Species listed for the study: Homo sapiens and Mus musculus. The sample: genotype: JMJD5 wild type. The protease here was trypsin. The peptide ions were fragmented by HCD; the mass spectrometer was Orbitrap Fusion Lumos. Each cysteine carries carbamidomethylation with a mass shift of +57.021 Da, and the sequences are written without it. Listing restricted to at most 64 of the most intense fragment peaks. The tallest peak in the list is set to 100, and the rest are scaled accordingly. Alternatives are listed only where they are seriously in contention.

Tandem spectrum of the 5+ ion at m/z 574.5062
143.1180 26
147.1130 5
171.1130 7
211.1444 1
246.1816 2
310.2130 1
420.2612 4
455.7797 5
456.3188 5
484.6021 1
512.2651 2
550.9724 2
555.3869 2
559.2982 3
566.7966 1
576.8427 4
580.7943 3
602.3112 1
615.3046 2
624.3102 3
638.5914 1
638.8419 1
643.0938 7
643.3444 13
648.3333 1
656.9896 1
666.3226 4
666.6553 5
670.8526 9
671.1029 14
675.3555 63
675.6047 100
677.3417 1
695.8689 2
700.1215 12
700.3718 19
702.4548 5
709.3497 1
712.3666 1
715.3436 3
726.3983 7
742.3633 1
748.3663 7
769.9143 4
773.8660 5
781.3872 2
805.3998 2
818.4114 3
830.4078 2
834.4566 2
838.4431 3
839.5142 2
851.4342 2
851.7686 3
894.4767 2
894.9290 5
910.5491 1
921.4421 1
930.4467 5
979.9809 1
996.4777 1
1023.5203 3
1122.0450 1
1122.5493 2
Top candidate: AVESLRAISHEHSPSDLEAHFVPLVK
Chance of being right: 0.99
Elemental formula: C128H202N36O39 | Calculated mass: 2867.4930 Da | Bond coverage: 13 of 25 | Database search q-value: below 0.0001
Fragment matches: 147.1130 -> y1 +K, 246.1816 -> y2 +V, 456.3188 -> y4 +PL, 555.3869 -> y5 +V, 702.4548 -> y6 +F, 839.5142 -> y7 +H, 420.2612 -> y7(2+), 910.5491 -> y8 +A, 455.7797 -> y8(2+), 576.8427 -> y10(2+) +LE, 726.3983 -> y13(2+) +PSD, 484.6021 -> y13(3+), 769.9143 -> y14(2+) +S, 838.4431 -> y15(2+) +H, 559.2982 -> y15(3+), 602.3112 -> y16(3+) +E, 171.1130 -> b2 +AV, 979.9809 -> b18(2+), 677.3417 -> b19(3+) +A, 143.1180 -> a2, 310.2130 -> internal-VPL